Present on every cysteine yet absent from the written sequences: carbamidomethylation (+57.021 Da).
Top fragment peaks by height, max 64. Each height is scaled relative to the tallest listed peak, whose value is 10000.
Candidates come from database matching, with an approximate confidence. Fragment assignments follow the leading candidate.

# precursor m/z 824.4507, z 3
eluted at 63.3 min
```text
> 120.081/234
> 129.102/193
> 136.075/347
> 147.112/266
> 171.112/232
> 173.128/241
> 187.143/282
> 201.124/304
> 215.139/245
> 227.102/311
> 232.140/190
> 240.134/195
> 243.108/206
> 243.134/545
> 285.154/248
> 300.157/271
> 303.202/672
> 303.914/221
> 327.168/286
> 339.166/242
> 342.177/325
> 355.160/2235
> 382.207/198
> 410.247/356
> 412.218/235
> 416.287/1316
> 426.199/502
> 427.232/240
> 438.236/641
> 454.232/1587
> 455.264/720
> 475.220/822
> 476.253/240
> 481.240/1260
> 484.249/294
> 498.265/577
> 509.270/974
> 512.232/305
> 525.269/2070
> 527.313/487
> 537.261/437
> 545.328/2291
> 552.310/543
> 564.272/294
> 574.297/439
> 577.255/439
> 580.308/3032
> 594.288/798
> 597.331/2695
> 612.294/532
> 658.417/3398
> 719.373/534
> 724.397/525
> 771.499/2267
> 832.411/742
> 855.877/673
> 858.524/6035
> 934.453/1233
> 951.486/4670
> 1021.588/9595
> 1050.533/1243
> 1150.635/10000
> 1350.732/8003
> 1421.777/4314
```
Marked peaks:
129.102  y1-H2O
136.075  immonium Y
147.112  y1
171.112  b2
173.128  internal SL-CO
201.124  internal SL
215.139  internal LE-CO
227.102  internal PE
240.134  internal AAP
243.108  internal AGN
243.134  internal LE
285.154  internal GNI
300.157  internal ELG
303.202  y3
342.177  b4
355.160  internal PEQ
416.287  y4
426.199  internal APEQ
438.236  b5-NH3
454.232  internal PEQV
455.264  b5
509.270  b6-NH3
525.269  internal PEQVA
527.313  y5-H2O
545.328  y5
580.308  b7-NH3
597.331  b7
612.294  internal PEQVAS
658.417  y6
771.499  y7
858.524  y8
934.453  b10-NH3
951.486  b10
1021.588  y9
1150.635  y10
1350.732  y12
1421.777  y13
Suggested sequence: VAGNIAAPEQVASLEYSILELGVK
Reliability: near certain, 99%
PTMs: none | Monoisotopic mass: 2470.3319 Da | Precursor error: -0.7 ppm | Explained intensity: 85% | Source protein: Carbonic anhydrase (PPAR00522_LOCUS15150, A0A7S0VDS3) | Location: 104-127

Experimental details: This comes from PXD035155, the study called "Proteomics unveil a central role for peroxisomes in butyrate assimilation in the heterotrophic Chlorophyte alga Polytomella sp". Material from Polytomella sp. SAG 198.80 was analysed. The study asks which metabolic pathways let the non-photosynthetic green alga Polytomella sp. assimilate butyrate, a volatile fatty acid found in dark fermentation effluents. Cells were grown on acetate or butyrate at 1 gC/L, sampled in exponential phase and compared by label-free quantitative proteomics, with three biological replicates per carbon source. Peptides were produced with trypsin as the protease. The experiment used Q Exactive HF as its mass spectrometer.